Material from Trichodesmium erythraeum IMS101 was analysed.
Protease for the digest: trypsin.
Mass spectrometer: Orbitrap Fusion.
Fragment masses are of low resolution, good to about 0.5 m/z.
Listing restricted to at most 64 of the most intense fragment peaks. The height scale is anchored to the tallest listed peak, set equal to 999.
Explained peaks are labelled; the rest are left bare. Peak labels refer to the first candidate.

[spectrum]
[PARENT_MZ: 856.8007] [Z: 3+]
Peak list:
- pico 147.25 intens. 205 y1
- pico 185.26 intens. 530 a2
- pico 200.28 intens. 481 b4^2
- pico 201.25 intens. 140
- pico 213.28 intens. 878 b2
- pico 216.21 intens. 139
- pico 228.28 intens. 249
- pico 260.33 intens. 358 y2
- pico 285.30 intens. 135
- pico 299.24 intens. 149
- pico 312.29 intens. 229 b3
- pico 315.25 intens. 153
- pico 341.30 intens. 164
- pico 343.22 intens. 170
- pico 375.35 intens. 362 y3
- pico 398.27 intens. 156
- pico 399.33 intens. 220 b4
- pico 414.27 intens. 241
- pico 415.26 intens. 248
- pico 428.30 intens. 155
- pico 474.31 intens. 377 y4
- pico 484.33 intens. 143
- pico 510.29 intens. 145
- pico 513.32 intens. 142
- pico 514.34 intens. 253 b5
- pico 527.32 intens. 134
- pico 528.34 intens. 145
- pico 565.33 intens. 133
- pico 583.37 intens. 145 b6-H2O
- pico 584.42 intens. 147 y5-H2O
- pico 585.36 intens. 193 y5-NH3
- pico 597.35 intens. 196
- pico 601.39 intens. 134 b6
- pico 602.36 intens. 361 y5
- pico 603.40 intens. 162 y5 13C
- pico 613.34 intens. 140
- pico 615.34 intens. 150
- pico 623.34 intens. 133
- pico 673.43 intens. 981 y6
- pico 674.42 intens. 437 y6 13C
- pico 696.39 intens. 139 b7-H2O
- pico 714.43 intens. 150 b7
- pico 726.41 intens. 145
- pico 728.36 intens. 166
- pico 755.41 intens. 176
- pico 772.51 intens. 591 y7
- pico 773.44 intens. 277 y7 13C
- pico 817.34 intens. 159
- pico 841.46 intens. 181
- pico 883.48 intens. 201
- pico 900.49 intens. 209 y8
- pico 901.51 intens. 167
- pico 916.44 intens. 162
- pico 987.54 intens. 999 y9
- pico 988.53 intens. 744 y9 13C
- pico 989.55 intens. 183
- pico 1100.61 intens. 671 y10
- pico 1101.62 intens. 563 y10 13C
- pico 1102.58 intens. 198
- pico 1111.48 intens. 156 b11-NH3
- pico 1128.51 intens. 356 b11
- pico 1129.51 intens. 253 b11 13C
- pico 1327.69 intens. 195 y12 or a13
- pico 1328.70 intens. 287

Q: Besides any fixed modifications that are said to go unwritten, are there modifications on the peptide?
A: No, none to report.

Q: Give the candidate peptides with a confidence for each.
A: VLVSDSIDQNGINILSQVAQVDIK
Estimated probability: 0.99